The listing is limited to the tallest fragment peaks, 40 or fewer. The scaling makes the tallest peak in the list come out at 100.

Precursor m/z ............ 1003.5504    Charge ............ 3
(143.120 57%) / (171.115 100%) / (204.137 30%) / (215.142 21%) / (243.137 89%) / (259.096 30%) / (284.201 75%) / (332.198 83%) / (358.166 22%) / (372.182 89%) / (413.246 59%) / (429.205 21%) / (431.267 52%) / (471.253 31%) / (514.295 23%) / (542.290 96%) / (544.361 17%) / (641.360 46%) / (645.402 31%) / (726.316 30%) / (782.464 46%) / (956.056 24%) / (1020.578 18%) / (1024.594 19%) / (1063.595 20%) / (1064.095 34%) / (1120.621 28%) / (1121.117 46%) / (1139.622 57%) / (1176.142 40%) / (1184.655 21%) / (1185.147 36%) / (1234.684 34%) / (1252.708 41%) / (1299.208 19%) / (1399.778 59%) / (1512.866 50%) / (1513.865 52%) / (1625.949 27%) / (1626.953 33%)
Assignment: AVLEEVQNSEGNIILFIDEIHTIVGAGK
Estimated confidence: 99%
Other candidates: none
Elemental formula: C134H218N34O44 | Mass error: +14.2 ppm | Explained intensity: 90% | Bonds covered: 18 of 27 | Organism: Brochothrix thermosphacta | Observed mass: 3007.629 Da
Peak labels:
(143.120 57%) = a2 / (171.115 100%) = b2 / (204.137 30%) = y2 / (215.142 21%) = internal TI / (243.137 89%) = internal LE / (259.096 30%) = internal EE / (284.201 75%) = b3 / (332.198 83%) = y4 / (358.166 22%) = internal EEV / (372.182 89%) = internal LEE / (413.246 59%) = b4 / (429.205 21%) = n/a / (431.267 52%) = y5 / (471.253 31%) = internal VLEE / (514.295 23%) = a5 / (542.290 96%) = b5 / (544.361 17%) = n/a / (641.360 46%) = b6 / (645.402 31%) = y7 / (726.316 30%) = n/a / (782.464 46%) = y8 / (956.056 24%) = n/a / (1020.578 18%) = n/a / (1024.594 19%) = y10 / (1063.595 20%) = y20^2+ / (1064.095 34%) = y20^2+ isotope / (1120.621 28%) = y21^2+ / (1121.117 46%) = y21^2+ isotope / (1139.622 57%) = y11 / (1176.142 40%) = y22-NH3^2+ / (1184.655 21%) = y22^2+ / (1185.147 36%) = y22^2+ isotope / (1234.684 34%) = n/a / (1252.708 41%) = y12 / (1299.208 19%) = n/a / (1399.778 59%) = y13 / (1512.866 50%) = y14 / (1513.865 52%) = y14 isotope / (1625.949 27%) = y15 / (1626.953 33%) = y15 isotope

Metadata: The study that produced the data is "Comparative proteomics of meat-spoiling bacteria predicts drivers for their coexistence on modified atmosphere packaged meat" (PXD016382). Sample details: material: bacterial cells; medium: meat simulation medium; time: exponential growth phase. Peptides were produced with trypsin as the protease. Fragmentation was carried out by HCD, with Q Exactive HF-X as the instrument.